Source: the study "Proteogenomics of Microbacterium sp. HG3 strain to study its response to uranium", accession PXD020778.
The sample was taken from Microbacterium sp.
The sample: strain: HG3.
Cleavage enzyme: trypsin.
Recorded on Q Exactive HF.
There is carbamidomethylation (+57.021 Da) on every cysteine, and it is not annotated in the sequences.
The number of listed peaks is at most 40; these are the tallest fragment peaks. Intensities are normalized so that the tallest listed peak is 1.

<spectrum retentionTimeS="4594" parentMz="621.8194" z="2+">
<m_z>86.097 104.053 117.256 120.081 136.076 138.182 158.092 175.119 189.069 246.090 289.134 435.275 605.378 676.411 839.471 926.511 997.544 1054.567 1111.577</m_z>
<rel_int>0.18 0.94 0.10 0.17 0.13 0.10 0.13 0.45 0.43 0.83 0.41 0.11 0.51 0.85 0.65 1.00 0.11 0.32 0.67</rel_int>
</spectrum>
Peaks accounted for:
m/z 175.119: y1
m/z 435.275: y3
m/z 605.378: y5
m/z 676.411: y6
m/z 839.471: y7
m/z 926.511: y8
m/z 997.544: y9
m/z 1054.567: y10
m/z 1111.577: y11
m/z 189.069: b2
m/z 246.090: b3
m/z 158.092: y1-NH3
m/z 86.097: Imm-L/I
m/z 104.053: Imm-M
m/z 120.081: Imm-F
m/z 136.076: Imm-Y
Match: MGGASYAGLFLR (prob. 0.99)
Modified residues: none
Monoisotopic mass: 1241.6227 Da
Mass error: +1.3 ppm
Share of listed intensity explained: 92%
Bonds covered: 9 of 11
Neutral mass: 1241.624 Da
Residues the ladder does not order: G8-L9, F10-L11